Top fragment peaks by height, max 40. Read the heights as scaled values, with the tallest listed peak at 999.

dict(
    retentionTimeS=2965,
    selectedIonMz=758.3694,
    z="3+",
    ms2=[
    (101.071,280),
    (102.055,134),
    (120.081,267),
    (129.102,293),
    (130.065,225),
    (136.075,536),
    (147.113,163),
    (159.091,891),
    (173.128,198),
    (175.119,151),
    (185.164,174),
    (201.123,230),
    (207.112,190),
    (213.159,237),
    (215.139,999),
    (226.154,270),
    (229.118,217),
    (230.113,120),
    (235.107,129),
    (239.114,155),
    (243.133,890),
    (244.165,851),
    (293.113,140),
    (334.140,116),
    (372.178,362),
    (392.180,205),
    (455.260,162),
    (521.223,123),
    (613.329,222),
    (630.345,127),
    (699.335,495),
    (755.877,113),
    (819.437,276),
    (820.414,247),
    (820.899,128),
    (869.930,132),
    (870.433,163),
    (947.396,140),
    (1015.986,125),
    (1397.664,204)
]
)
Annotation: y(1) +K = 147.113; y(2) +P = 244.165; y(7) = 819.437; y(13) = 1397.664; y(13)^2 = 699.335; y(14)^2 +I = 755.877; y(16)^2 +VE = 869.930; y(18)^2 +EY = 1015.986; b(2) +LE = 243.133; b(3) +E = 372.178; y(1)-18 = 129.102; y(2)-18 = 226.154; a(2) = 215.139; internal IS-28 = 173.128; internal IS = 201.123; internal SF-28 = 207.112; internal VE = 229.118; internal SF = 235.107; internal EY = 293.113; internal EYV = 392.180; internal EEYV = 521.223; imm Q = 101.071; imm E = 102.055; imm F = 120.081; imm Y = 136.075; y(16)^2 isotope = 870.433
Best hit: LEEYVEIPSDSGISFNVQPK with a sodium ion in place of a proton (+21.982 Da); the site is not settled 40% / other 60%
Observed mass: 2272.086 Da

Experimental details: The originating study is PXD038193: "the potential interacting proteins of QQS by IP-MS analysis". Sample from Arabidopsis thaliana. Recorded for this sample: material: anthers; time: flower stage 12-15; genotype: wild type; extract: anti-FLAG immunoprecipitation. Digestion enzyme: trypsin. The instrument was LTQ, and the fragmentation method was HCD.